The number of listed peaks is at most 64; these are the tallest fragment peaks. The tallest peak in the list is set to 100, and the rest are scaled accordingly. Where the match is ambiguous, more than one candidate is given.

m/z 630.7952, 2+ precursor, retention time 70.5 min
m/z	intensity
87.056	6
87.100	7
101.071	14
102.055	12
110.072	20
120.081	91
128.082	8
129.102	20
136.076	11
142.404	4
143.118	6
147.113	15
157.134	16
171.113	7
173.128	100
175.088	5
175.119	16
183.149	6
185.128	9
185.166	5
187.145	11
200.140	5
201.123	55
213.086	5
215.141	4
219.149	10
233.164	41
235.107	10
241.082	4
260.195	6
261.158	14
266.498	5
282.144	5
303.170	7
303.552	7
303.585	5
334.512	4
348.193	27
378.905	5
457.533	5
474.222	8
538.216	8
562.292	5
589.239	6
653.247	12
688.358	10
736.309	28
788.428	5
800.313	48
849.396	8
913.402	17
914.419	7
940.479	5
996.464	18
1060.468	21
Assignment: SIFIFDEM[+15.9949]DK
Probability correct: 0.95
Elemental formula: C57H85N11O19S | Precursor mass error: +1.2 ppm | Order not fixed by the main ion series: S1-I2, E7-D9
Annotation: 102.055 -> imm. E, 120.081 -> imm. F, 129.102 -> y1-H2O, 147.113 -> y1, 173.128 -> a2, 201.123 -> b2, 233.164 -> int IF-CO, 261.158 -> int IF, 348.193 -> b3, 474.222 -> y4-CH4SO, 538.216 -> y4, 653.247 -> y5, 800.313 -> y6, 849.396 -> y7-CH4SO, 913.402 -> y7, 996.464 -> y8-CH4SO, 1060.468 -> y8

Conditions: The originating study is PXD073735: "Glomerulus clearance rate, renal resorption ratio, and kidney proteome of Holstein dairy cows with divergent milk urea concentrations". Taxon: Bos taurus. The sample: strain: German Holstein; material: kidney cortex and medulla; medium: total mixed ration, 15% crude protein. Protease: trypsin. Source instrument: Q Exactive HF.